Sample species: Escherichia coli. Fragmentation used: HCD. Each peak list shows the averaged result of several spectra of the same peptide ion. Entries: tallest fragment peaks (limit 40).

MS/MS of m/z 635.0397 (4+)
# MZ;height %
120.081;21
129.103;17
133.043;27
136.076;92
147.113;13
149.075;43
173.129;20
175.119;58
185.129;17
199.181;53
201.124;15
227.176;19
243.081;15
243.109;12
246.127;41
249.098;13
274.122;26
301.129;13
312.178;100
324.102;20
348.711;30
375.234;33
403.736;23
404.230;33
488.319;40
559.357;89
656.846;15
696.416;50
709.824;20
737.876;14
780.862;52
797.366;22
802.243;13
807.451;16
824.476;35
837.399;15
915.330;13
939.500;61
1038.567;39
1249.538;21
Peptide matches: {"MQDDYHC[+57.0215]IYC[+57.0215]IVDQHAITVR": "strong"}
Monoisotopic mass: 2536.1297 Da; Share of listed intensity explained: 64%; Cleavages seen: 9 of 19; Protein: Tryptophan--tRNA ligase (trpS, P00954); Taxon: Escherichia coli; Order taken from the database: M1-I8, Y9-I11, T18-V19
Fragment matches:
mz,ion
175.119,y1+
375.234,y3+
488.319,y4+
559.357,y5+
696.416,y6+
348.711,y6++
824.476,y7+
939.500,y8+
1038.567,y9+
737.876,y12++
807.451,y7-NH3+
403.736,y7-H2O++
404.230,y7-NH3++
243.081,b2-NH3+
173.129,internal TV-CO
185.129,internal AI
201.124,internal TV
246.127,internal C[+57.0215]I-CO
274.122,internal C[+57.0215]I
301.129,internal YH
324.102,internal YC[+57.0215]
133.043,imm C(cam)
136.076,imm Y